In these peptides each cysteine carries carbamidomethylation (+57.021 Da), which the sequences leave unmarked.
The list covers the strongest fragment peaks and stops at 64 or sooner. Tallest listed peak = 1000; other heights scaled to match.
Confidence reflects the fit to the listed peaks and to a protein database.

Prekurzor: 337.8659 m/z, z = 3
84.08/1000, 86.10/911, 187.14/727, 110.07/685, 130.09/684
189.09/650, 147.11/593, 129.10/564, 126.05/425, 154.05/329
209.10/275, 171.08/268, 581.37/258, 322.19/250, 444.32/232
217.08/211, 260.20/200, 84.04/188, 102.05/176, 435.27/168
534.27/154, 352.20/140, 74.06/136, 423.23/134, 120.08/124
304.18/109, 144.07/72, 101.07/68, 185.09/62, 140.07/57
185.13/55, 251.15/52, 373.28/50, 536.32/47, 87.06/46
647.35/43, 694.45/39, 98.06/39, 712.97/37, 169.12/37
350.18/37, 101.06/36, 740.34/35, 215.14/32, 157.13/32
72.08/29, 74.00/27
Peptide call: SETLHALLK
Confidence: almost certain
Modified residues: none | Molecular formula: C45H78N12O14 | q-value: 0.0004 | Protein: Protein translocase subunit SecA (secA, O25475) | Position in protein: 451-459 | Neutral mass: 1010.576 Da | Order not shown by the fragments: S1-E2
Peak labels:
84.08/1000 = imm(K-NH3), 86.10/911 = imm(L/I), 187.14/727 = y(3)++, 110.07/685 = imm(H), 130.09/684 = y(1)-NH3
189.09/650 = a(2), 147.11/593 = y(1), 129.10/564 = y(1)-H2O, 126.05/425 = none, 154.05/329 = none
209.10/275 = int HA, 171.08/268 = none, 581.37/258 = y(5), 322.19/250 = int LHA, 444.32/232 = y(4)
217.08/211 = b(2), 260.20/200 = y(2), 84.04/188 = imm(E-H2O), 102.05/176 = imm(E), 435.27/168 = int LHAL
534.27/154 = none, 352.20/140 = int TLH, 74.06/136 = y(1)++, 423.23/134 = int TLHA, 120.08/124 = none
304.18/109 = none, 144.07/72 = none, 101.07/68 = none, 185.09/62 = none, 140.07/57 = none
185.13/55 = int AL, 251.15/52 = int LH, 373.28/50 = y(3), 536.32/47 = none, 87.06/46 = none
647.35/43 = none, 694.45/39 = y(6), 98.06/39 = none, 712.97/37 = none, 169.12/37 = none
350.18/37 = none, 101.06/36 = none, 740.34/35 = none, 215.14/32 = int TL, 157.13/32 = int AL-CO
72.08/29 = none, 74.00/27 = none

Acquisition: Conditions of this sample: organism: Helicobacter pylori. Digestion was done with trypsin.